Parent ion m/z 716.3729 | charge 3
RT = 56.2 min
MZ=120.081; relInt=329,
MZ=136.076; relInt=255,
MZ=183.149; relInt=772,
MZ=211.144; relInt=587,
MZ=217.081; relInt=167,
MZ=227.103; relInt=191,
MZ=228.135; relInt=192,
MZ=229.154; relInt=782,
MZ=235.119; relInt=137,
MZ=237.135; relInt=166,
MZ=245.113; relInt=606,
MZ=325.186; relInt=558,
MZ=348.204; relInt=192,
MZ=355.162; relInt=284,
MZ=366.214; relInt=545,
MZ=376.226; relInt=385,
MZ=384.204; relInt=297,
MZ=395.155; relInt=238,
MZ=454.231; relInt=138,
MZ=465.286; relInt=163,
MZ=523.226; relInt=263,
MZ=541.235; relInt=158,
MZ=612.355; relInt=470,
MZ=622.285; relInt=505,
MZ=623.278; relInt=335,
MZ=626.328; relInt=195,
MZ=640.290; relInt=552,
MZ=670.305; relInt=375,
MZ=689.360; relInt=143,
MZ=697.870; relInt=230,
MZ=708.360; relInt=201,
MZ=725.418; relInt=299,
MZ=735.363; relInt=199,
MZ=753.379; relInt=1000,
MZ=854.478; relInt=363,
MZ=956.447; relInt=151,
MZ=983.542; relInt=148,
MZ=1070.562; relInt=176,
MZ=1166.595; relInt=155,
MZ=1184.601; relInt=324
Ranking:
* EGPEQVIPINSEELFVHPL	0.99
Monoisotopic mass: 2146.0946 Da | Precursor mass error: +1.0 ppm | Bond coverage: 10 of 18 | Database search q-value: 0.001 | Protein: Chymotrypsin-like elastase family member 3A (CELA3A, P09093) | Position in protein: 94-112 | Observed mass: 2146.097 Da | Residues whose order the peaks leave open: E1-Q5, P8-I9, S11-E12, E13-L14, P18-L19
Annotation:
120.081: imm F
211.144: y(2)-H2O
217.081: internal-SE
227.103: internal-PE
228.135: internal-QV
229.154: y(2)
235.119: internal-HP
237.135: internal-VH
325.186: internal-PIN
348.204: y(3)-H2O
355.162: internal-PEQ
366.214: y(3)
384.204: internal-FVH
395.155: b(4)-H2O
454.231: internal-PEQV
465.286: y(4)
541.235: b(5)
612.355: y(5)
622.285: b(6)-H2O
623.278: b(6)-NH3
640.290: b(6)
670.305: internal-PINSEE
689.360: y(12)-NH3^2
697.870: y(12)^2
735.363: b(7)-H2O
753.379: b(7)
854.478: y(7)
1070.562: y(9)
1166.595: y(10)-H2O
1184.601: y(10)

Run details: Material from Homo sapiens was analysed. The digest was prepared with trypsin. Precursors were fragmented using HCD; instrument: Orbitrap Exploris 480.